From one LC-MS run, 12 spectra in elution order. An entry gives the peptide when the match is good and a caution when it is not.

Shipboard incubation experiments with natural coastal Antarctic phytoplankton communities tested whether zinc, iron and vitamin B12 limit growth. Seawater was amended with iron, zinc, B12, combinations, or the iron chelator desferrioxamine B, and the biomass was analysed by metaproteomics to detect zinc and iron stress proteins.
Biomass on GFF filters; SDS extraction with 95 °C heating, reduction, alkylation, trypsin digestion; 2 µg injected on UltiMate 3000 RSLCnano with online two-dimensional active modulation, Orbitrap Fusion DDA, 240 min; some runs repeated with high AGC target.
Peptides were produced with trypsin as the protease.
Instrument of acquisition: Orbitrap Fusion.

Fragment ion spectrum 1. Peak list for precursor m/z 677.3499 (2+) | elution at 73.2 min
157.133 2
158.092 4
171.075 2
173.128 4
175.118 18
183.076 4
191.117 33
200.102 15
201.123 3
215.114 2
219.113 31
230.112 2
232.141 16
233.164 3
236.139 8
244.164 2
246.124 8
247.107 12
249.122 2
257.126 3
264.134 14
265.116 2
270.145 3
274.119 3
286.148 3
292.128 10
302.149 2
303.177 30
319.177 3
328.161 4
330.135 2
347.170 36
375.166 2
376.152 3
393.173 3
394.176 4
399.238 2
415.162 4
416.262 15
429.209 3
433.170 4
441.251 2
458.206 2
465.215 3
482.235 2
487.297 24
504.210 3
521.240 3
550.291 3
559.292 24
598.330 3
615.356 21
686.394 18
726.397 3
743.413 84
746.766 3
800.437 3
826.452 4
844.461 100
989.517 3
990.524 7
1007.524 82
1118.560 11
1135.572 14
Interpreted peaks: none
Candidate: no peptide assigned

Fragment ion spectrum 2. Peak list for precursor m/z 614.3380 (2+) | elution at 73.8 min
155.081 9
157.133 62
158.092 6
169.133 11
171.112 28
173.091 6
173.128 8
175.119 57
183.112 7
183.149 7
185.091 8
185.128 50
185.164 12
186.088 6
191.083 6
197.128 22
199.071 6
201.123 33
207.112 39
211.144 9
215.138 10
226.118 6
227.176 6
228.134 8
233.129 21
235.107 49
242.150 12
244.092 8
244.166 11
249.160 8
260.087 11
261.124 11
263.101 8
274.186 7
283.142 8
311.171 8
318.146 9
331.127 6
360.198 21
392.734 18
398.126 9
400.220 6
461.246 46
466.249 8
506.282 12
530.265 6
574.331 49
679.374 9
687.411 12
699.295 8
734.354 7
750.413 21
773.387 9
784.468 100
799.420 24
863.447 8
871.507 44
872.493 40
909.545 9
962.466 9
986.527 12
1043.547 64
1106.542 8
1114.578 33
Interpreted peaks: none
Candidate: not identified

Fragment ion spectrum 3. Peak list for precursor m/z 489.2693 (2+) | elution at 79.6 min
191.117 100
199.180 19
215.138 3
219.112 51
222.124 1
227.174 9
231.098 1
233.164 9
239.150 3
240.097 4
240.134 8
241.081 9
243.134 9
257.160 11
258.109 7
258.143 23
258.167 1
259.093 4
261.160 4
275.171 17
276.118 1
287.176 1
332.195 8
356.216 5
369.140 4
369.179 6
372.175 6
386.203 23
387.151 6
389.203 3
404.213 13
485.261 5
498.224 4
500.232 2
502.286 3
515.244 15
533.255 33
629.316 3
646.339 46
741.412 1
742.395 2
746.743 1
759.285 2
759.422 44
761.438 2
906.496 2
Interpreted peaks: none
Candidate: no peptide assigned

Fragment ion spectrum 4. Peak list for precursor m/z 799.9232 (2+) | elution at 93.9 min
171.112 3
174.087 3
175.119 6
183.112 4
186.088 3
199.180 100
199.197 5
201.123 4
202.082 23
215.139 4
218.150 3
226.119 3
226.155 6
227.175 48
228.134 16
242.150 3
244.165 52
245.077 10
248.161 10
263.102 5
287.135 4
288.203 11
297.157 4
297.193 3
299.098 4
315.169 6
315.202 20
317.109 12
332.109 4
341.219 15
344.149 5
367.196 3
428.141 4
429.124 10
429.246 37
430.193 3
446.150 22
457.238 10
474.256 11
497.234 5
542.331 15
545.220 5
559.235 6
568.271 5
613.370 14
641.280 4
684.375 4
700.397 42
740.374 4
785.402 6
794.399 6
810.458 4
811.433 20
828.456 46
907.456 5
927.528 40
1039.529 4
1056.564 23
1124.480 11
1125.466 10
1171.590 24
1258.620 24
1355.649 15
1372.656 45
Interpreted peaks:
mz,ion
174.087,NS-CO internal
186.088,NA internal
199.180,a2
202.082,NS internal
226.155,y2-H2O
227.175,b2
228.134,IN internal
244.165,y2
245.077,DE internal
287.135,QSA internal
297.193,y3-H2O
299.098,NSD-H2O internal
315.202,y3
317.109,NSD internal
332.109,SDE internal
341.219,b3
429.246,y4
430.193,INSD internal
446.150,NSDE internal
542.331,y5
613.370,y6
700.397,y7
810.458,y8-H2O
811.433,y8-NH3
828.456,y8
927.528,y9
1039.529,y10-NH3
1056.564,y10
1171.590,y11
1258.620,y12
1355.649,y13-NH3
1372.656,y13
Candidate: IINSDEVQSALNAPK
Match confidence: favoured, 75%

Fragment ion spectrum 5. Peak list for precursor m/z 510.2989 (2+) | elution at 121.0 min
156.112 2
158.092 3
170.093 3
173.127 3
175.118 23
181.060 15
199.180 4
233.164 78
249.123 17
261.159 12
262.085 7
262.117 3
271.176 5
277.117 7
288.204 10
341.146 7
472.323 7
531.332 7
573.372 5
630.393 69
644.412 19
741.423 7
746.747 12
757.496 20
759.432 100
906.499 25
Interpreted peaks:
mz,ion
158.092,y1-NH3
175.118,y1
233.164,a2
249.123,FE-CO internal
261.159,b2
271.176,y2-NH3
277.117,FE internal
288.204,y2
472.323,y4
573.372,y5
630.393,y6
741.423,y7-H2O
759.432,y7
906.499,y8
Candidate: IFEGTALLR
Match confidence: favoured, 75%

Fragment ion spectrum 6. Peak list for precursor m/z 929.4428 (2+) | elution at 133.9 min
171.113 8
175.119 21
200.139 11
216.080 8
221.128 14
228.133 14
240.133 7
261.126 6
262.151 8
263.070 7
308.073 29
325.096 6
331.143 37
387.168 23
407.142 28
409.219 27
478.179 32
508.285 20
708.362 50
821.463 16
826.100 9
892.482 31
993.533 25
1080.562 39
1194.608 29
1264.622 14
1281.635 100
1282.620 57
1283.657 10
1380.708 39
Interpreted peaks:
mz,ion
171.113,b2
175.119,y1
262.151,y2
308.073,C(cam)M(ox) internal
331.143,b3
407.142,VC(cam)M(ox) internal
409.219,y3
478.179,b4
508.285,y4
892.482,y8
993.533,y9
1080.562,y10
1194.608,y11
1264.622,y12-NH3
1281.635,y12
1380.708,y13
Candidate: AVC(cam)M(ox)VSNSTAVAE(me)VFSR
Match confidence: outside chance, 30%

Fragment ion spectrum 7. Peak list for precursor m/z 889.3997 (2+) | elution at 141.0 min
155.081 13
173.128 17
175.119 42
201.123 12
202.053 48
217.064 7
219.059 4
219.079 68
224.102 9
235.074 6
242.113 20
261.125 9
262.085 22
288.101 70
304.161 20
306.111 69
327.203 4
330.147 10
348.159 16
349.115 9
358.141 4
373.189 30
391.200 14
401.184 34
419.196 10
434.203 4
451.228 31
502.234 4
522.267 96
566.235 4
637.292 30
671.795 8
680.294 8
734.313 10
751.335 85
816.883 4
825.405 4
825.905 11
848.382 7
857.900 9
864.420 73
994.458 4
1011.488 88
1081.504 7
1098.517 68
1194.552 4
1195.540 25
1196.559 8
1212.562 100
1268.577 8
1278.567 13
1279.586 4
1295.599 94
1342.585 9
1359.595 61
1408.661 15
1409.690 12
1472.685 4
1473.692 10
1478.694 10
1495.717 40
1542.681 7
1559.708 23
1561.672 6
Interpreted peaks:
mz,ion
173.128,SI-CO internal
175.119,y1
201.123,SI internal
219.079,b2
261.125,IM(ox) internal
262.085,M(ox)N internal
288.101,b3-H2O
304.161,y2
306.111,b3
330.147,SIM(ox)-H2O internal
348.159,SIM(ox) internal
349.115,M(ox)NS internal
391.200,a4
401.184,b4-H2O
419.196,b4
434.203,y3-NH3
451.228,y3
502.234,b5-CH4SO
522.267,y4
566.235,b5
637.292,y5
671.795,y11-NH3^2
734.313,y6-NH3
751.335,y6
864.420,y7
994.458,y8-NH3
1011.488,y8
1098.517,y9
1194.552,y10-H2O
1195.540,y10-NH3
1212.562,y10
1295.599,y11-CH4SO
1359.595,y11
1472.685,y12
1495.717,y13-CH4SO
1542.681,y13-NH3
1559.708,y13
Candidate: SMSIM(ox)NSFINDAFER
Match confidence: favoured, 75%

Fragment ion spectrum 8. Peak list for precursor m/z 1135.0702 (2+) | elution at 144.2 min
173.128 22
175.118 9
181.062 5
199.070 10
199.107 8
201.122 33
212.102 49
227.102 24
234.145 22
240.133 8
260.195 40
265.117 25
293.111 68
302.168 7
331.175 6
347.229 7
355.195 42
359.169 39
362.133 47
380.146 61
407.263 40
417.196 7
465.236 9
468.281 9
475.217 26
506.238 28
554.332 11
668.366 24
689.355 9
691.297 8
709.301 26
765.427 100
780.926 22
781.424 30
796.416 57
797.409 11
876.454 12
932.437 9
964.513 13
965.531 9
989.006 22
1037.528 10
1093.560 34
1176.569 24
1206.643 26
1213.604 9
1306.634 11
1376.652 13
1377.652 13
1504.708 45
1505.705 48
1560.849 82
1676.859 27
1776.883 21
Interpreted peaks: none
Candidate: not identified

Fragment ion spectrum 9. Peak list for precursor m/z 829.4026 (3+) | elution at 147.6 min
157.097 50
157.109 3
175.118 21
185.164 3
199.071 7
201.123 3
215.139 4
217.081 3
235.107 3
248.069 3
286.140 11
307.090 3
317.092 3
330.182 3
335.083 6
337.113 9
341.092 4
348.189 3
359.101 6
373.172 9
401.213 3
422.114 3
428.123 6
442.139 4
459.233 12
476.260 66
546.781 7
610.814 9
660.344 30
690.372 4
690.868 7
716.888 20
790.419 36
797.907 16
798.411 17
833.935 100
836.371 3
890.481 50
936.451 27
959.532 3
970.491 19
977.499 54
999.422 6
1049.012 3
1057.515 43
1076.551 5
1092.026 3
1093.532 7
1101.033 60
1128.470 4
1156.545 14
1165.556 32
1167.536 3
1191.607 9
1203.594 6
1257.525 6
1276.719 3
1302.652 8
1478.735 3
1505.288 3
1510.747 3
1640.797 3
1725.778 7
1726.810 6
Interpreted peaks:
mz,ion
157.097,b2
157.109,y1-H2O
175.118,y1
199.071,ES-H2O internal
201.123,LS internal
217.081,ES internal
235.107,SF internal
248.069,SC(cam) internal
286.140,b3
307.090,C(cam)C(pam)-CO internal
330.182,LSF-H2O internal
335.083,C(cam)C(pam) internal
348.189,LSF internal
373.172,b4
422.114,SC(cam)C(pam) internal
459.233,y4-NH3
476.260,y4
546.781,y9^2
610.814,y10^2
660.344,y11^2
716.888,y12^2
790.419,y13^2
833.935,y14^2
890.481,y15^2
936.451,y8
977.499,y16^2
1049.012,y17-NH3^2
1057.515,y17^2
1092.026,y18-H2O^2
1101.033,y18^2
1156.545,b20^2
1165.556,y19^2
1203.594,y10-NH3
1302.652,y11-NH3
Candidate: GVESC(cam)C(pam)LSFIVQRPAYEPGFR
Match confidence: probable, 90%

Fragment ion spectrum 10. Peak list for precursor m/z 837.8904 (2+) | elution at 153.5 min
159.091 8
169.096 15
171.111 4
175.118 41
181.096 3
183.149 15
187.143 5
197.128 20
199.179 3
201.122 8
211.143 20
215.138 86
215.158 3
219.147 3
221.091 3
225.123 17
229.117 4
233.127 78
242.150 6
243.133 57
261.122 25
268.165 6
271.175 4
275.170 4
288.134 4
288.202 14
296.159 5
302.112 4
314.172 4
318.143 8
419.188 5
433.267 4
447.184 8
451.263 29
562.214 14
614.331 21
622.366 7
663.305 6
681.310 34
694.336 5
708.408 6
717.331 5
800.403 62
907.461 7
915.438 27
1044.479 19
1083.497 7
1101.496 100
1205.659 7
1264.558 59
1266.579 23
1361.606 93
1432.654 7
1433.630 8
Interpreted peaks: none
Candidate: no peptide assigned

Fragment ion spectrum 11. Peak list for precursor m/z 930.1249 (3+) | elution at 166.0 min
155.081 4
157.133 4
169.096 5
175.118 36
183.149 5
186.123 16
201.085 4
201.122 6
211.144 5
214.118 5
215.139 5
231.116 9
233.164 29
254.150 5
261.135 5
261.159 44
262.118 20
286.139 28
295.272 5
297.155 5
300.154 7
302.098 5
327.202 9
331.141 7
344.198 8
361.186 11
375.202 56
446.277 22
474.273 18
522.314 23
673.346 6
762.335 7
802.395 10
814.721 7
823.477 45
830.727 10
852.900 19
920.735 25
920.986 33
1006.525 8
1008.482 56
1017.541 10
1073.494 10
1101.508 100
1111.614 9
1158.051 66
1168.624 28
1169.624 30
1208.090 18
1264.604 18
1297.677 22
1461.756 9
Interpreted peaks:
mz,ion
155.081,GP internal
175.118,y1
183.149,LP-CO internal
186.123,NV-CO internal
211.144,LP internal
214.118,NV internal
215.139,TL internal
233.164,a2
261.159,b2
262.118,FN internal
300.154,LGE internal
327.202,NVL internal
361.186,FNV internal
375.202,b3
446.277,a4
474.273,b4
522.314,y4
823.477,y7
852.900,y15^2
1008.482,y18^2
1101.508,y20^2
1158.051,y21^2
1264.604,y23^2
Candidate: IFNVLGEPVDELGPC(cam)TSDSTLPIHR and a sodium ion in place of a proton (+21.982 Da), position not fixed by the fragments
Match confidence: uncertain, 40%

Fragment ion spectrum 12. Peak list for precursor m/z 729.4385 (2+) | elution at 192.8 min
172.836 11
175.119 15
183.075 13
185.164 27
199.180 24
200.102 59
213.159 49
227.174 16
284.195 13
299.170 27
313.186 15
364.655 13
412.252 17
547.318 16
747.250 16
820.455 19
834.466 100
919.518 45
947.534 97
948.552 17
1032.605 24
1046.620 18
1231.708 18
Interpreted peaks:
mz,ion
175.119,y1
185.164,a2
200.102,AQ internal
213.159,b2
284.195,b3
299.170,VAQ internal
412.252,b4
547.318,y5
834.466,y8
1046.620,y10
Candidate: LVAQVISSLTASLR
Match confidence: probable, 85%